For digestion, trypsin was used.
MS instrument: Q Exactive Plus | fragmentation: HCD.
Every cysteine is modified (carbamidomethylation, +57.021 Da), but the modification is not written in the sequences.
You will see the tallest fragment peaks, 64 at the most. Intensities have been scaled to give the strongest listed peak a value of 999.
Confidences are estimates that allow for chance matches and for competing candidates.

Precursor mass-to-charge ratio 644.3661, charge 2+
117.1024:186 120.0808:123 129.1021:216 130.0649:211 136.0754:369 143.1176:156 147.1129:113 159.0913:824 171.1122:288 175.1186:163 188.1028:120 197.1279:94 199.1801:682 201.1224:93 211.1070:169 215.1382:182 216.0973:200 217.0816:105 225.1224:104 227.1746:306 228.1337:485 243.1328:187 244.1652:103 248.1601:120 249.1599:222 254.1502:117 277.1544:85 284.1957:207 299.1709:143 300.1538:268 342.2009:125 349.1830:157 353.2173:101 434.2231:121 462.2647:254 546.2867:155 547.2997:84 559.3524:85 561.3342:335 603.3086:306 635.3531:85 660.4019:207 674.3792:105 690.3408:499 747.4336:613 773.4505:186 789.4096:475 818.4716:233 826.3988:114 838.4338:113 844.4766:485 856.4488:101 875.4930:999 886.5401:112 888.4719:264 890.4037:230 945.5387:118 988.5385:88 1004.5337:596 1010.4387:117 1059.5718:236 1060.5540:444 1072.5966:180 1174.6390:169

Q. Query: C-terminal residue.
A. It is arginine (R).

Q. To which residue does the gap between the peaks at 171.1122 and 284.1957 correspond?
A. It works out to 113.0835, which fits leucine or isoleucine (L/I) (residue mass 113.0841).

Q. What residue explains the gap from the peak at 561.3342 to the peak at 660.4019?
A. They sit 99.0677 apart, and that matches valine (V) (residue mass 99.0684).

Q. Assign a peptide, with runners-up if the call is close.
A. LGLEGASVVISSR
Chance of being right: 0.99

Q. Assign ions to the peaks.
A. a2 = 143.12 | b2 = 171.11 | y1 = 175.12 | internal-GAS = 216.10 | b3 = 284.20 | internal-GLE = 300.15 | y3 = 349.18 | y4 = 462.26 | y5 = 561.33 | y6 = 660.40 | y7 = 747.43 | y8 = 818.47 | y9 = 875.49 | y10 = 1004.53 | y12 = 1174.64
Another precursor seems to contribute: VQASIAANTWVVSGPSQSK, charge 3, m/z 644.01; its peaks: y1 = 147.11 | b2 = 228.13 | b3 = 299.17 | y5 = 546.29 | y6 = 603.31 | y7 = 690.34 | y8 = 789.41 | b9 = 856.45 | y9 = 888.47